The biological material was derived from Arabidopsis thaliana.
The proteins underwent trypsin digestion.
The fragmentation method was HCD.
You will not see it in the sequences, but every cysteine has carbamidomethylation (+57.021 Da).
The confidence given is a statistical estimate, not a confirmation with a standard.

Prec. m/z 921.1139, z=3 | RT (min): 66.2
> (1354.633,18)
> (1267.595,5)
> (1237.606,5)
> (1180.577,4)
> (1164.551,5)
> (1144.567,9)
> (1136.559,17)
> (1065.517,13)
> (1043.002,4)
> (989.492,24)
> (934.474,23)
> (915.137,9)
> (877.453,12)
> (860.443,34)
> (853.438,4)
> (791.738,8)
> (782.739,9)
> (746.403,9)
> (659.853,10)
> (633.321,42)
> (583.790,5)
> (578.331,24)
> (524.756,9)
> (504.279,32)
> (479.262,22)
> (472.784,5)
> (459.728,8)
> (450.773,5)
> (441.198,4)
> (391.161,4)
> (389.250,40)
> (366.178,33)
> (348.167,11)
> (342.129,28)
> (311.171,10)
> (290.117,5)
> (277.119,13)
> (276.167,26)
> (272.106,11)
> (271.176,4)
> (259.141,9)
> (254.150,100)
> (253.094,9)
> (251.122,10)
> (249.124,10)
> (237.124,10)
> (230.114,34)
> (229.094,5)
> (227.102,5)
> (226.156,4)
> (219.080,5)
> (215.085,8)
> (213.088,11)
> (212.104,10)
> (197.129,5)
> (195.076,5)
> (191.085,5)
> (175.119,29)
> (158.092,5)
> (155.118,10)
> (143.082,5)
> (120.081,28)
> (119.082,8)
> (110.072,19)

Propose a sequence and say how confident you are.
1. LDHLVNNAGMTQISMFENIEDITR: 99%

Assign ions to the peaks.
y1: 175.119
y2: 276.167
y3: 389.250
y4: 504.279
y5: 633.321
y6: 746.403
y7: 860.443
y8: 989.492
y9: 1136.559
y10: 1267.595
y11: 1354.633
b3: 366.178
b4: 479.262
b5: 578.331
b8: 877.453
b9: 934.474
b10: 1065.517
b11++: 583.790
y1-NH3: 158.092
y2-NH3: 259.141
b3-H2O: 348.167
internal-SM-CO: 191.085
internal-TQ-H2O: 212.104
internal-SM: 219.080
internal-NN: 229.094
internal-TQ: 230.114
internal-FE-CO: 249.124
internal-DH: 253.094
internal-GMT-H2O: 272.106
internal-FE: 277.119
internal-GMT: 290.117
internal-FEN: 391.161
Imm-H: 110.072
Imm-F: 120.081

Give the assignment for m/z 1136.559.
The peak at m/z 1136.559 is y9: the last 9 residues (FENIEDITR), charge 1+.

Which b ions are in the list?
b3, b4, b5, b8, b9, b10 and b11.

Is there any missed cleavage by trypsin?
None were missed.

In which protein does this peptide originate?
11-beta-hydroxysteroid dehydrogenase 1A (HSD1, P0DKC5), residues 126 to 149.